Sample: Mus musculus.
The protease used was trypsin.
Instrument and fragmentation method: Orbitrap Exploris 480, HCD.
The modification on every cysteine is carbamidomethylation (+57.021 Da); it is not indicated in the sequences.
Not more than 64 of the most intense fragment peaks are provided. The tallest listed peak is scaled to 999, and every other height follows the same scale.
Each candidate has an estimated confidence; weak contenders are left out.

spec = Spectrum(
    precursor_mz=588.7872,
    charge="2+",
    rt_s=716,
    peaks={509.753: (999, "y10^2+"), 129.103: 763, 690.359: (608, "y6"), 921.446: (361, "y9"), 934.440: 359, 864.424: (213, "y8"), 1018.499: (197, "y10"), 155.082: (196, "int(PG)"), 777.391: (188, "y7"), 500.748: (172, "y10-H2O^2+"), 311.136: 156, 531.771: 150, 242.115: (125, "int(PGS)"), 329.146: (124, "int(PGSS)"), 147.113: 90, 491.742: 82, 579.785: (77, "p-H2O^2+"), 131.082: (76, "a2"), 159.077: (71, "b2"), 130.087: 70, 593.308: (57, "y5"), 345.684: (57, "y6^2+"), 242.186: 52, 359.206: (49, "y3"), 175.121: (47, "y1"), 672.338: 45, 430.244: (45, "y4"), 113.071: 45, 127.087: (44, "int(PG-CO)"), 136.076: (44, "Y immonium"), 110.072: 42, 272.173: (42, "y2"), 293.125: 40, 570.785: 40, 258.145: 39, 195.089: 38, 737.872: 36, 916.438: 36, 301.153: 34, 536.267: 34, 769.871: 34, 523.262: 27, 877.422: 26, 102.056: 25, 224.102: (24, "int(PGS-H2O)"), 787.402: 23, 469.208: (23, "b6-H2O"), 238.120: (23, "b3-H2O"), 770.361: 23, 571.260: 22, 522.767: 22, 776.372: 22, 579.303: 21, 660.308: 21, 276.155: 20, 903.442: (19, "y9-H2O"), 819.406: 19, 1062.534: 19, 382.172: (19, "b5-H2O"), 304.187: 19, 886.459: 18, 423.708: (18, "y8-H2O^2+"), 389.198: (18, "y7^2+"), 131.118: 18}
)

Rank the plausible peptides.
GTPGSSPYASPR [firm, 99%]

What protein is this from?
Leiomodin-2 (Lmod2, Q3UHZ5), residues 390 to 401.